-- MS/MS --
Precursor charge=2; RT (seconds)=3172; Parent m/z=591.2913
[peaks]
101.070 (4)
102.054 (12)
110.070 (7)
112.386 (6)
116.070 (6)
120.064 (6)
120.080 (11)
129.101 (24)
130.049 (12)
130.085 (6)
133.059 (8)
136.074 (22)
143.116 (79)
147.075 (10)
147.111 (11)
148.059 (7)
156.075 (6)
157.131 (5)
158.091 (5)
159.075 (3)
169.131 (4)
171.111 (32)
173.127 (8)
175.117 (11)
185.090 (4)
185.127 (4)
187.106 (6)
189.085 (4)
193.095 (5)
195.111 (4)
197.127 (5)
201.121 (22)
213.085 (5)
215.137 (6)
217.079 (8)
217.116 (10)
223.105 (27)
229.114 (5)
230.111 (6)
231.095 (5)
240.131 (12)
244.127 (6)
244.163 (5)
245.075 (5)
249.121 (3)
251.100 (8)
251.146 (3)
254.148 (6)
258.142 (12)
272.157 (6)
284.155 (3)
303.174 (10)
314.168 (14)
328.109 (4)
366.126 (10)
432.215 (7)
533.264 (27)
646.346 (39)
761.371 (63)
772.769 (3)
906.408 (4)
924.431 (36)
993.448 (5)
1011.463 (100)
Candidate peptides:
1. AVSYDLTEGAR	secure, 99%
Mods: none
Molecular formula: C50H80N14O19
Mass error: -3.7 ppm
Matched intensity: 70%
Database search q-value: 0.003
Organism: Blautia producta
Precursor neutral mass: 1180.568 Da
Specificity: one end was not made by the enzyme
Fragment assignments: y1 175.117, y3 303.174, y4 432.215, y5 533.264, y6 646.346, y7 761.371, y8 924.431, y9 1011.463, b2 171.111, b3 258.142, y1-NH3 158.091, y9-H2O 993.448, b3-H2O 240.131, a2 143.116, internal-VS 187.106, internal-LT-H2O 197.127, internal-DL-CO 201.121, internal-TE-H2O 213.085, internal-LT 215.137, internal-SY-CO 223.105, internal-DL 229.114, internal-TE 231.095, internal-SY 251.100, internal-SYD 366.126, immonium E 102.054, immonium Y 136.074

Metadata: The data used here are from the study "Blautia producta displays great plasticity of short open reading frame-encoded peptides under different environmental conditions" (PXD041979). The sample under study is from Blautia producta ATCC 27340 = DSM 2950. Sample conditions: strain: DSM 2950; genome: CP039126; material: cells; time: exponential phase; medium: YCFA; extract: low-molecular-weight fraction, basic depletion (ACN/TEAB). The proteins had been digested by trypsin. Peptides were fragmented with HCD.